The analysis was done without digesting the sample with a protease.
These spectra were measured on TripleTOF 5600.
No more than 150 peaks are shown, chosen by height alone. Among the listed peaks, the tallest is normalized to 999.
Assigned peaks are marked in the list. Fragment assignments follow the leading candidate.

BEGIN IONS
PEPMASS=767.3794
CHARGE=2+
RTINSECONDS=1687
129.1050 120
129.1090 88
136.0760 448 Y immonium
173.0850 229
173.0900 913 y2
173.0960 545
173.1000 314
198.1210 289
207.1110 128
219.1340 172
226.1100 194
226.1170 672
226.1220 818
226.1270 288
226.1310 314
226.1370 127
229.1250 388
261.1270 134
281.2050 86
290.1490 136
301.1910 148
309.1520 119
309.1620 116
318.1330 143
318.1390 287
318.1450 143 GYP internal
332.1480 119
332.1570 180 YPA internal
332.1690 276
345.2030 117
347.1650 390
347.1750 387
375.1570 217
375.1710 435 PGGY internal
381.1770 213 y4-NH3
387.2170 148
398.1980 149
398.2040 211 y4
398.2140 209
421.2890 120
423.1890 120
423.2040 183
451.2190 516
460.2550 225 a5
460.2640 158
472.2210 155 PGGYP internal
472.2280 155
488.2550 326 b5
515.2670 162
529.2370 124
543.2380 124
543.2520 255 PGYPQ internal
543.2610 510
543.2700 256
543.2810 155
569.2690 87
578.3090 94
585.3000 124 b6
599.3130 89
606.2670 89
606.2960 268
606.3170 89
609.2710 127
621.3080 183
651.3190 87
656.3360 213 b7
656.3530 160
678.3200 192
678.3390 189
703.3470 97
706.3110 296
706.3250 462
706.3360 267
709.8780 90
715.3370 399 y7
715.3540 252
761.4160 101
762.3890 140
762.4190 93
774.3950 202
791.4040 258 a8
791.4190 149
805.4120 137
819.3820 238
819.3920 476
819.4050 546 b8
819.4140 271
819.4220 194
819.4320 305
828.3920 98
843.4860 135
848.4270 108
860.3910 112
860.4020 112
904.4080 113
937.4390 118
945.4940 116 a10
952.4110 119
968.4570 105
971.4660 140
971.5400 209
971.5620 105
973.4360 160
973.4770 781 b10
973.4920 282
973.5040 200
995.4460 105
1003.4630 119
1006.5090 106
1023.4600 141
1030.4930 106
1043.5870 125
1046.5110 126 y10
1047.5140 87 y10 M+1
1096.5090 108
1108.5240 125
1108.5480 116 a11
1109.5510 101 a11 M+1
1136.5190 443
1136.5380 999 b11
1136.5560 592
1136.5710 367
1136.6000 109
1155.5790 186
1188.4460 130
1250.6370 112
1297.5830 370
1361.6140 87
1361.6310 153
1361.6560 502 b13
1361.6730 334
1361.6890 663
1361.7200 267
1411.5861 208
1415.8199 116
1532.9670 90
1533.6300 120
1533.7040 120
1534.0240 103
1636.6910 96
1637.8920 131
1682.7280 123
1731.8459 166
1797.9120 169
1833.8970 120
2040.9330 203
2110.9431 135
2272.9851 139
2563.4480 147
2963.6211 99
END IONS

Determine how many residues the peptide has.
The peptide is 15 residues long.

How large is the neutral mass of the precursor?
Neutral mass: 1532.744 Da; formula: (m/z − 1.00728) × 2.

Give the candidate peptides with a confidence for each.
LPGGYPAYPGYPQPG (high, 99%)

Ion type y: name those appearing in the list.
y2, y4, y7 and y10.

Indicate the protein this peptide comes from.
Protein lifeguard 3 (TMBIM1, Q969X1), residues 32 to 46.